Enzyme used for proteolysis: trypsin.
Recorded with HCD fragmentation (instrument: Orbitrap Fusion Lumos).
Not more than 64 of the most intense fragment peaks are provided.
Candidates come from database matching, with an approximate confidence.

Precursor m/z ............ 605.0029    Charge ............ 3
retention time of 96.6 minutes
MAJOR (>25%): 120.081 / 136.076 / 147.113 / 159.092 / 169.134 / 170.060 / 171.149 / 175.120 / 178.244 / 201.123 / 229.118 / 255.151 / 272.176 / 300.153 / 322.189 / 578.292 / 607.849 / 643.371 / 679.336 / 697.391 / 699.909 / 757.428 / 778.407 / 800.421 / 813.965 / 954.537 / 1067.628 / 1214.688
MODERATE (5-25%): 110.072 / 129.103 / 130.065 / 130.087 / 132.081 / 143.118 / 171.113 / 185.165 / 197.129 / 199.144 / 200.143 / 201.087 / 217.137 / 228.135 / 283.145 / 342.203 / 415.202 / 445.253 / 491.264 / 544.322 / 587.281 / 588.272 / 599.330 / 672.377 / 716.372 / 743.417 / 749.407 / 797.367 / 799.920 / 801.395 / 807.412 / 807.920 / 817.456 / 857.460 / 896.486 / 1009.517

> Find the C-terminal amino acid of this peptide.
Lysine, K.

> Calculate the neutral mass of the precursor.
1811.987 Da, i.e. (m/z − 1.00728) × 3.

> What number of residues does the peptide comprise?
Length: 15 residues.

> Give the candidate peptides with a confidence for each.
WLDLAFITRPPENLK [high, 99%]

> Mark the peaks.
120.08 = Imm-F | 129.10 = y1-H2O+ | 130.09 = y1-NH3+ | 147.11 = y1+ | 159.09 = Imm-W | 272.18 = a2+ | 342.20 = internal-LDL | 415.20 = b3+ | 599.33 = b5+ | 607.85 = y10++ | 643.37 = y11++ | 697.39 = y6+ | 699.91 = y12++ | 757.43 = y13++ | 813.97 = y14++ | 954.54 = y8+ | 1067.63 = y9+ | 1214.69 = y10+

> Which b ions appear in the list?
b3 and b5.

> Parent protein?
Phosphate transport system permease protein PstA (Moth_0113, Q2RM87), residues 39 to 53; it is shared, with other genes numbering 1.